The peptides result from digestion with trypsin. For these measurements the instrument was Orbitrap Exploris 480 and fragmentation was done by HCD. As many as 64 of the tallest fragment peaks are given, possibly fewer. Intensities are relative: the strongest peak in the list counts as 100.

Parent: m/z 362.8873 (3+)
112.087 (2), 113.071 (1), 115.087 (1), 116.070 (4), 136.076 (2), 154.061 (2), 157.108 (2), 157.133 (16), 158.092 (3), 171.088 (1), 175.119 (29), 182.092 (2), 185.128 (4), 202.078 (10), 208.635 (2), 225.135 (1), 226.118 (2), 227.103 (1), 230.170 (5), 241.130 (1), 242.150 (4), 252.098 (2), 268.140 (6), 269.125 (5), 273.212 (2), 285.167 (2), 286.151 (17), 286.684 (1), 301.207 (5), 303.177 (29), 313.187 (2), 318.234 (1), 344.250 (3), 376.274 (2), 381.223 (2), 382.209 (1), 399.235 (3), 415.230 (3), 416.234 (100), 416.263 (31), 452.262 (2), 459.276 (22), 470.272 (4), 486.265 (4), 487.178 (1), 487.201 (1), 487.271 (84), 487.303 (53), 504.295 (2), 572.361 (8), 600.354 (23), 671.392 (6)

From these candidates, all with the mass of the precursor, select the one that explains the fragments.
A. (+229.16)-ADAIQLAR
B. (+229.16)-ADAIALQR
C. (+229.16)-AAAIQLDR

Choose B, (+229.16)-ADAIALQR. b and y ions that find a matching peak: 6 for A, 10 for B and 2 for C.

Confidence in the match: 99%
Marked peaks: 416.23 b2 | 487.27 b3 | 487.30 y4 | 416.26 y3 | 175.12 y1 | 303.18 y2 | 600.35 b4 | 459.28 a3 | 286.15 y2-NH3 | 157.13 int. AI-CO | 572.36 a4 | 671.39 b5 | 301.21 b1 | 230.17 tag ion | 470.27 y4-NH3 | 185.13 int. AI | 242.15 int. LQ | 158.09 y1-NH3 | 399.24 y3-NH3 | 208.64 y3^2 | 285.17 y2-H2O | 112.09 R-NH3 immonium | 273.21 a1 | 313.19 int. ALQ | 157.11 y1-H2O